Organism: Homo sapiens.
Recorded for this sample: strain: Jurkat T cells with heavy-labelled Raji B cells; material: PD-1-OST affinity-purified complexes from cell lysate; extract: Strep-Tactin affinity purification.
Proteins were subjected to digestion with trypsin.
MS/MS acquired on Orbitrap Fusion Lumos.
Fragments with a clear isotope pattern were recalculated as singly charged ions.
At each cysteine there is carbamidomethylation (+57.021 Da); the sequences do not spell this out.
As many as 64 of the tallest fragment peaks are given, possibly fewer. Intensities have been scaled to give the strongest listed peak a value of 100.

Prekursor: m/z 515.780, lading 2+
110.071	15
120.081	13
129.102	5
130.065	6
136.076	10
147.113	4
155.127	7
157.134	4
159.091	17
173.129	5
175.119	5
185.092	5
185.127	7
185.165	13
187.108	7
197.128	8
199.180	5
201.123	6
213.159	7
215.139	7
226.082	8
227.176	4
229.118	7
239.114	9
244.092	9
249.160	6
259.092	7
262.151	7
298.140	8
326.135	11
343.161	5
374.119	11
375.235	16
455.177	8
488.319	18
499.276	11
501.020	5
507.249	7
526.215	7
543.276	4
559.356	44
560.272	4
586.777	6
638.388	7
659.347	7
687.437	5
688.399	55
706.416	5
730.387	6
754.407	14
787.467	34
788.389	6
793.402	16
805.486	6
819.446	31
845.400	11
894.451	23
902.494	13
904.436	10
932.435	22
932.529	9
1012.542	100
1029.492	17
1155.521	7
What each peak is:
ion	m/z
y1 +R	175.12
y2 +S	262.15
y3 +L	375.24
y4 +L	488.32
y5 +A	559.36
y6 +E	688.40
y7 +V	787.47
y8 +D	902.49
b2 +QD	244.09
b3 +V	343.16
b2-H2O	226.08
b3-NH3	326.14
b4-NH3	455.18
b5-NH3	526.22
Candidate peptides:
* QDVEALLSR | 99%
Elemental formula: C43H75N13O16 | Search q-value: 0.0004 | Protein's organism: Homo sapiens | Residues the ladder does not order: none